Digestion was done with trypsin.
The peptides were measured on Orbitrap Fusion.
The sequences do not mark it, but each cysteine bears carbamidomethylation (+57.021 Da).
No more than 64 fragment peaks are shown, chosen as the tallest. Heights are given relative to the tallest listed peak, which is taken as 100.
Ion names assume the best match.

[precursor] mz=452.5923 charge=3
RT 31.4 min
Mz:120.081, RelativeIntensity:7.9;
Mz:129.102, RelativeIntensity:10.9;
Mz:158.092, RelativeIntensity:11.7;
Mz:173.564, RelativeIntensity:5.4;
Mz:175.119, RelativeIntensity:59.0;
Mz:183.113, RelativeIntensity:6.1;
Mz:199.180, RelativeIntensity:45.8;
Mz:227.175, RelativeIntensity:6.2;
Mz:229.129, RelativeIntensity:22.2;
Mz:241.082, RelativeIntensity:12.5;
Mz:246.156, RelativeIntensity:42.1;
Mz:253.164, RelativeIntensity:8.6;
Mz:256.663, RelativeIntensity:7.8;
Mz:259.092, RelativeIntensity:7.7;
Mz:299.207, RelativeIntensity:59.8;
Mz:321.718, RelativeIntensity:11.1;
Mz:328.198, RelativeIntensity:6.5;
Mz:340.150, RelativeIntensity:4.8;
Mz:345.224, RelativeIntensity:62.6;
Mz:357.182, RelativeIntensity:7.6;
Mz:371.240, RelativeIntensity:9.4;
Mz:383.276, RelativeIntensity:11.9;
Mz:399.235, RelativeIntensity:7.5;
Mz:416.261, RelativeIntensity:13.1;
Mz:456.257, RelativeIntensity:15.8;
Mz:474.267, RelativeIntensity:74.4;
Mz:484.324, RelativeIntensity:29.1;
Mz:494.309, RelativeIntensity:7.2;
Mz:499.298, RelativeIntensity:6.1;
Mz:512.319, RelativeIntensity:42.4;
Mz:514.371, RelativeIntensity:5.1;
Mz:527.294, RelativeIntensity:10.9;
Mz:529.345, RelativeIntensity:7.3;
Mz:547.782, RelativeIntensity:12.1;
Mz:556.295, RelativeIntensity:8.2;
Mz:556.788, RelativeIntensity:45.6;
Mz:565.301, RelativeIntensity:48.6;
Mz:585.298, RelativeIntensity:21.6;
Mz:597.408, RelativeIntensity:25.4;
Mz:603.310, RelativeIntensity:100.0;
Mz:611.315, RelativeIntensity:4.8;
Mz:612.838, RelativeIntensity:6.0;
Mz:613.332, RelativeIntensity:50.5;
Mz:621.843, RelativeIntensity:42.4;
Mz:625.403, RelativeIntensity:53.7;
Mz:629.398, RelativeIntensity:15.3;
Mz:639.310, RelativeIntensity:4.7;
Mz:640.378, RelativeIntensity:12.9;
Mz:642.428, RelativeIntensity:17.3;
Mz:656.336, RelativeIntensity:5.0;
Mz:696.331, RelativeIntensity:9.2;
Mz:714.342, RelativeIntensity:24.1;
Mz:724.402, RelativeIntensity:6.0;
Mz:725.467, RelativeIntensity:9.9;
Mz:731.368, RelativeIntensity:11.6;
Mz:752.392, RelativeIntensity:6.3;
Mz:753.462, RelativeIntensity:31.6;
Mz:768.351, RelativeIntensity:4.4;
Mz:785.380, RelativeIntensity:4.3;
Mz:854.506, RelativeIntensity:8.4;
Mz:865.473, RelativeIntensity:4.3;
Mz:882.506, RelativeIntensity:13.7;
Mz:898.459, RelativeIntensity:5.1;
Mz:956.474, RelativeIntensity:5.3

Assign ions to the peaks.
y1+ 175.119 | y2+ 246.156 | y3+ 345.224 | y4+ 474.267 | y5+ 603.310 | y6+ 731.368 | y9++ 565.301 | y10++ 621.843 | b2+ 227.175 | b3+ 383.276 | b4+ 512.319 | b4++ 256.663 | b5+ 625.403 | b6+ 753.462 | b7+ 882.506 | y1-NH3+ 158.092 | y2-NH3+ 229.129 | y3-NH3+ 328.198 | y4-H2O+ 456.257 | y5-H2O+ 585.298 | y6-NH3+ 714.342 | y6-H2O++ 357.182 | y8-NH3+ 956.474 | y9-H2O++ 556.295 | y9-NH3++ 556.788 | y10-H2O++ 612.838 | y10-NH3++ 613.332 | b4-H2O+ 494.309 | b7-NH3+ 865.473 | a2+ 199.180 | a4+ 484.324 | a5+ 597.408 | a6+ 725.467 | a7+ 854.506 | internal-EE-H2O 241.082 | internal-EE 259.092 | internal-IRE 399.235 | internal-RELQ 527.294

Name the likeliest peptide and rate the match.
LIRELQEEVAR
ID confidence: secure, 99%
Close rivals: none found

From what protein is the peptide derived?
Kinesin-like protein KIF1C (KIF1C, O43896), residues 362 to 372.

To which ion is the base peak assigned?
That peak, m/z 603.310, is y5+: the last 5 residues (EEVAR), charge 1+.

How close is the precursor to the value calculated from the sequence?
The m/z calculates to 452.5929, so the error is -1.3 ppm.

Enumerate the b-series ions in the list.
b2, b3, b4, b5, b6 and b7.